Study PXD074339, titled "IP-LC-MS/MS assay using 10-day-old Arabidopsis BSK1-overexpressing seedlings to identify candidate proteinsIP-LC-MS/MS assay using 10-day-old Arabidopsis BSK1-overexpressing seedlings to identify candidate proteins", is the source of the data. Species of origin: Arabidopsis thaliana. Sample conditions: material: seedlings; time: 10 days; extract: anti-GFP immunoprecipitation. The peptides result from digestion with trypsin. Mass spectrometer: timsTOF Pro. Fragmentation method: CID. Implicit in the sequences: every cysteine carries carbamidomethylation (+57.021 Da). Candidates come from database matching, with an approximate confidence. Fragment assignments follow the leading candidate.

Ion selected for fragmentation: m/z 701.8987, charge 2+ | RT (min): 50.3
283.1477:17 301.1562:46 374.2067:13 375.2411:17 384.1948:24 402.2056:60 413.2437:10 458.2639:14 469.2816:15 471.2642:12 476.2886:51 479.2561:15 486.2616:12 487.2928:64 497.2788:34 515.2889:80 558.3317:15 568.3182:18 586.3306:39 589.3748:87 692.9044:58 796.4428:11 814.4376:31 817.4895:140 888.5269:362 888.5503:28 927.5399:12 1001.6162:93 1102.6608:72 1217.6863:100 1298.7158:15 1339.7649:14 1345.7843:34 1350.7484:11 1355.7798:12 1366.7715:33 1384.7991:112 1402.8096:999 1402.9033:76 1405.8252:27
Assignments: 375.2411 = y3 +SIR, 476.2886 = y4 +T, 589.3748 = y5 +I, 817.4895 = y7 +DI, 888.5269 = y8 +A, 1001.6162 = y9 +I, 1102.6608 = y10 +T, 1217.6863 = y11 +D, 1345.7843 = y12 +K, 301.1562 = b3 +GKD, 402.2056 = b4 +T, 515.2889 = b5 +I, 586.3306 = b6 +A, 814.4376 = b8 +DI, 927.5399 = b9 +I, 283.1477 = b3-18, 384.1948 = b4-18, 497.2788 = b5-18, 568.3182 = b6-18, 374.2067 = a4, 487.2928 = a5, 558.3317 = a6, 692.9044 = precursor-18^2+, 1402.8096 = precursor, 413.2437 = internal-IADI, 458.2639 = internal-KDTI
Best match: GKDTIADIITSIR
Match confidence: 99%
Mods: none; Precursor error: +0.1 ppm; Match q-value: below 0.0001; Neutral mass: 1401.783 Da